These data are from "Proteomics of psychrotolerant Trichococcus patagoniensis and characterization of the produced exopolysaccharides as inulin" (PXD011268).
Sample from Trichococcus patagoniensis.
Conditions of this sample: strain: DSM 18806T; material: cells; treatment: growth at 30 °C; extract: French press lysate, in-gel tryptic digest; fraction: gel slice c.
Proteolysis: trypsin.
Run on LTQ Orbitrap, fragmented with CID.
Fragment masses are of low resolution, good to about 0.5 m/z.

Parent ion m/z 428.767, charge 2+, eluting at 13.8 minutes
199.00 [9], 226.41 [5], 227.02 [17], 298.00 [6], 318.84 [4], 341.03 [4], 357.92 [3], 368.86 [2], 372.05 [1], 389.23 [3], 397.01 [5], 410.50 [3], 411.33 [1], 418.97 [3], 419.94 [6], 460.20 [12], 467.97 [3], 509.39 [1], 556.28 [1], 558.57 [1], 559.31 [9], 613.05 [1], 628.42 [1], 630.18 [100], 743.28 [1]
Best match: IIAVANQK
Probability correct: 99%
Alternative assignments: nothing close
Molecular formula: C38H69N11O11
Theoretical neutral mass: 855.5178 Da
Backbone bonds with an ion: 4 of 7
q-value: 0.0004
From protein: Sporulation initiation inhibitor protein Soj (C8U37_11312, A0A2T5IIF2)
Location: 4-11
Protein's organism: Trichococcus patagoniensis
Stretches of unproven order: N6-K8
Annotation: 389.23 [y3]; 460.20 [y4]; 559.31 [y5]; 630.18 [y6]; 227.02 [b2]; 298.00 [b3]; 397.01 [b4]; 467.97 [b5]; 199.00 [a2]